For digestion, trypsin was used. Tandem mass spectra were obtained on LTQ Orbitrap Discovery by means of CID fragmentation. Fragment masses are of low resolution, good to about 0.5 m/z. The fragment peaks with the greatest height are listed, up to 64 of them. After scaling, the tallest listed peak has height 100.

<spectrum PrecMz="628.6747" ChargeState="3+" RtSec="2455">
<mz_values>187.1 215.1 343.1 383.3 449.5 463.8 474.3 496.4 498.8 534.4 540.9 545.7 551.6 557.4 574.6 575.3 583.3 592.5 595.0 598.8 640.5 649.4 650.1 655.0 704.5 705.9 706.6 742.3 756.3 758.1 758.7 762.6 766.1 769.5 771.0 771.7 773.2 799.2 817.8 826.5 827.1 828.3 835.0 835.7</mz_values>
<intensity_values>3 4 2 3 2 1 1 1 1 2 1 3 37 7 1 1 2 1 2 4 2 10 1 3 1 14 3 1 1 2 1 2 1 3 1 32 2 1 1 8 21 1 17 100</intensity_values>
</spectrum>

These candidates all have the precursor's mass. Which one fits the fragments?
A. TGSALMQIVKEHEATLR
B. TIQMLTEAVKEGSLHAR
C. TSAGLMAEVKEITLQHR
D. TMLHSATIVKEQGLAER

TIQMLTEAVKEGSLHAR (B). Counting the matched b and y ions gives 2 for A, 17 for B, 0 for C and 4 for D.

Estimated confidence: 0.99
Ion assignments: 383.3: y3 +HAR, 769.5: y7, 449.5: y8(2+) +K, 598.8: y11(2+) +EAV, 649.4: y12(2+) +T, 705.9: y13(2+) +L, 771.7: y14(2+) +M, 835.7: y15(2+) +Q, 557.4: y15(3+), 215.1: b2 +TI, 762.6: y14-H2O(2+), 826.5: y15-H2O(2+), 551.6: y15-H2O(3+), 187.1: a2